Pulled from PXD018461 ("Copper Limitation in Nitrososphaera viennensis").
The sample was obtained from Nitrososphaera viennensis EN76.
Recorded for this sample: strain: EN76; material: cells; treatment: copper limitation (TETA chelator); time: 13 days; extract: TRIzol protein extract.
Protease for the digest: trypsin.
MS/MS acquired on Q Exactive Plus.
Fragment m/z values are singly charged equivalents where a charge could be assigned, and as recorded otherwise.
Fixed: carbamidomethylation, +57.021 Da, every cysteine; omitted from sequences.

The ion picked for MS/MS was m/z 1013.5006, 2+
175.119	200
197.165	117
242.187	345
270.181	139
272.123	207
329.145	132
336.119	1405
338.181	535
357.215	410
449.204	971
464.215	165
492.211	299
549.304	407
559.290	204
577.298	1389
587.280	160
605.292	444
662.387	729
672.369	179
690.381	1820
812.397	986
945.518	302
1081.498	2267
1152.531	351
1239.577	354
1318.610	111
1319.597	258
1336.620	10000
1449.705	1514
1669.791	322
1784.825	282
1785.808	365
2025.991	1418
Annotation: 175.119 y1, 242.187 b2, 336.119 DGY internal, 338.181 y2, 357.215 b3, 449.204 DGYL internal, 464.215 KDGY internal, 549.304 a5, 559.290 b5-18, 577.298 b5, 662.387 a6, 672.369 b6-18, 690.381 b6, 812.397 y6, 1081.498 y9, 1152.531 y10, 1239.577 y11, 1318.610 y12-18, 1319.597 y12-17, 1336.620 y12, 1449.705 y13, 1669.791 y15, 1784.825 y16, 2025.991 parent
Peptide call: LKDGYLPSAPGDTLMEYR (0.99)
Chemical formula: C90H140N22O29S
Calculated monoisotopic mass: 2024.9877 Da
Share of listed intensity explained: 92%
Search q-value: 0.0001
Source protein: Glutamate--ammonia ligase (glnA2, A0A060HLL2)
Protein positions: 188-205
Measured neutral mass: 2024.987 Da
Order taken from the database: L1-K2, G4-Y5, P10-D12, T13-E16